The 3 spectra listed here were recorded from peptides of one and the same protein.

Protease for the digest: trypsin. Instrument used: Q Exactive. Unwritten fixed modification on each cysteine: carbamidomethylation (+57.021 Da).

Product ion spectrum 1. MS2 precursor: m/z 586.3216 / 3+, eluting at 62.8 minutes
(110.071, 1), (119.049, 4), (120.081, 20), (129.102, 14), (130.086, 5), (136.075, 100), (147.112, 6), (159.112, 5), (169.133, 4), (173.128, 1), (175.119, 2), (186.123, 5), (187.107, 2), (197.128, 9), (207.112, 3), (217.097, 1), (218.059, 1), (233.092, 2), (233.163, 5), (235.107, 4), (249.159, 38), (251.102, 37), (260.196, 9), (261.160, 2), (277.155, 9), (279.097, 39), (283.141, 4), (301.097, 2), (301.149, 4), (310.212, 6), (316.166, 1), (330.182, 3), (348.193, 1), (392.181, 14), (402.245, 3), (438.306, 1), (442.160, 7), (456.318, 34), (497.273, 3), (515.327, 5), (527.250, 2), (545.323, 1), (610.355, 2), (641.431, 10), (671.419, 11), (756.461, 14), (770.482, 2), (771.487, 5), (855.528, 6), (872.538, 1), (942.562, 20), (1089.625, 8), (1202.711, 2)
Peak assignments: y1 +K (147.112) | y2 +L (260.196) | y4 +PV (456.318) | y6 +GK (641.431) | y7 +D (756.461) | y8 +V (855.528) | y9 +S (942.562) | y10 +F (1089.625) | y10^2+ (545.323) | y11 +L (1202.711) | b2 +LY (277.155) | b3 +D (392.181) | y1-18 (129.102) | y1-17 (130.086) | y4-18 (438.306) | a2 (249.159) | internal-SV-28 (159.112) | internal-PV-28 (169.133) | internal-GK (186.123) | internal-SV (187.107) | internal-PV (197.128) | internal-FS-28 (207.112) | internal-FS-18 (217.097) | internal-LF-28 (233.163) | internal-FS (235.107) | internal-YD-28 (251.102) | internal-LF (261.160) | internal-YD (279.097) | internal-DGK (301.149) | internal-PVL (310.212) | internal-LFS-18 (330.182) | internal-LFS (348.193) | internal-YDY (442.160) | imm F (120.081) | imm Y (136.075)
Sequences that fit:
  LYDYLFSVDGKPVLK (firm)

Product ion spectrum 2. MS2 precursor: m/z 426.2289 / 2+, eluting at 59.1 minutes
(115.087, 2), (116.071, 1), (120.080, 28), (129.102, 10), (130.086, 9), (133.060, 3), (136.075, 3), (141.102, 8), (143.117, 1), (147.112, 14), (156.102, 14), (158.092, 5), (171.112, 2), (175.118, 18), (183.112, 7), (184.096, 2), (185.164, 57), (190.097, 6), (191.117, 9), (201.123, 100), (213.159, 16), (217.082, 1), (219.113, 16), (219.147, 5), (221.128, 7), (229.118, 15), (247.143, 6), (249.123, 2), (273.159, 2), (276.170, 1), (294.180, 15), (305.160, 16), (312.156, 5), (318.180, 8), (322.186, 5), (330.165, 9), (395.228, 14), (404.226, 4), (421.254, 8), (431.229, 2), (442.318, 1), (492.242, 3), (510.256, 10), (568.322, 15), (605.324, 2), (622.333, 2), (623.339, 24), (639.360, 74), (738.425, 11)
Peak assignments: y1 +K (147.112) | y2 +F (294.180) | y3 +T (395.228) | y4 +D (510.256) | y5 +L (623.339) | b2 +DI (229.118) | y1-18 (129.102) | y1-17 (130.086) | y2-18 (276.170) | y4-18 (492.242) | y5-18 (605.324) | a2 (201.123) | internal-LDT-18 (312.156) | internal-LDT (330.165) | imm F (120.080)
Sequences that fit:
  DILDTFK (firm)
Probable co-eluting peptide: LVAFVFR (2+), giving y1 (175.118) | b2 (213.159) | y2 (322.186) | y3 (421.254) | y4 (568.322) | y5 (639.360) | y6 (738.425)

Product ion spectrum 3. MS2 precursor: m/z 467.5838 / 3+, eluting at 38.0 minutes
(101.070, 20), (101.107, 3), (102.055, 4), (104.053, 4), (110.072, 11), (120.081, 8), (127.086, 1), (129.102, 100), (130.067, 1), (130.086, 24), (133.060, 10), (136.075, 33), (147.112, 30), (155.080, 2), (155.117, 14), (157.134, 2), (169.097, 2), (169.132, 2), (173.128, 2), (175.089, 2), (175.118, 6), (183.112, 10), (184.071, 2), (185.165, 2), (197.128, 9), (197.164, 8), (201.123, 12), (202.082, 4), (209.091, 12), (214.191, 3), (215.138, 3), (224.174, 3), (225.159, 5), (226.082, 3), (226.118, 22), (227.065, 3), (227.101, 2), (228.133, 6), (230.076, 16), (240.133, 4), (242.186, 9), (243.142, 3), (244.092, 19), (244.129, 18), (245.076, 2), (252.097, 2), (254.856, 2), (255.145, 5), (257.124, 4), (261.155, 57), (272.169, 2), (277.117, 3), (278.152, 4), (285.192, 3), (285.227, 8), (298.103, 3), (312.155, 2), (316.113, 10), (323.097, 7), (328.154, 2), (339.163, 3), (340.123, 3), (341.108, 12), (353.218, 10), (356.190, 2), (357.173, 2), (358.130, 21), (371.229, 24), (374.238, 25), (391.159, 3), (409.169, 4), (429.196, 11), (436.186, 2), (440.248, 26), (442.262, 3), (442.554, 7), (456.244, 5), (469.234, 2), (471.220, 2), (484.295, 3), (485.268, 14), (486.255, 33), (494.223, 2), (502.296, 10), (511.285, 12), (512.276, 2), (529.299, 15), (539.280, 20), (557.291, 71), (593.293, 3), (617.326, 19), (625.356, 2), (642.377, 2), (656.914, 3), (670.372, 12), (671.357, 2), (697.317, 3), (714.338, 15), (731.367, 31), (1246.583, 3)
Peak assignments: y1 +K (147.112) | y2 +N (261.155) | y3 +I (374.238) | y4 +Q (502.296) | y5 +D (617.326) | y6 +N (731.367) | b2 +KL (242.186) | b3 +E (371.229) | b4 +D (486.255) | b5 +A (557.291) | b6 +L (670.372) | y1-18 (129.102) | y1-17 (130.086) | y2-17 (244.129) | y4-17 (485.268) | y4-17^2+ (243.142) | y6-17 (714.338) | b2-18 (224.174) | b2-17 (225.159) | b3-18 (353.218) | b5-18 (539.280) | a1 (101.107) | a2 (214.191) | a5 (529.299) | a6 (642.377) | internal-ND-28 (202.082) | internal-ED-18 (227.065) | internal-LN (228.133) | internal-ND (230.076) | internal-DQ (244.092) | internal-ED (245.076) | internal-EDA-18 (298.103) | internal-EDA (316.113) | internal-QIN (356.190) | internal-DQI (357.173) | internal-LEDA (429.196) | internal-LNDQ (471.220) | imm Q (101.070) | imm E (102.055)
Sequences that fit:
  KLEDALNDQINK (firm)

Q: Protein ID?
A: Ferritin (HMPREF9195_01445, A0AA87NSR1, Treponema medium).

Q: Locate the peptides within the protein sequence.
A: KLEDALNDQINK (5-16), LYDYLFSVDGKPVLK (57-71), DILDTFK (137-143).

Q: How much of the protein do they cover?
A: The covered part amounts to 34 of 162 residues (21%).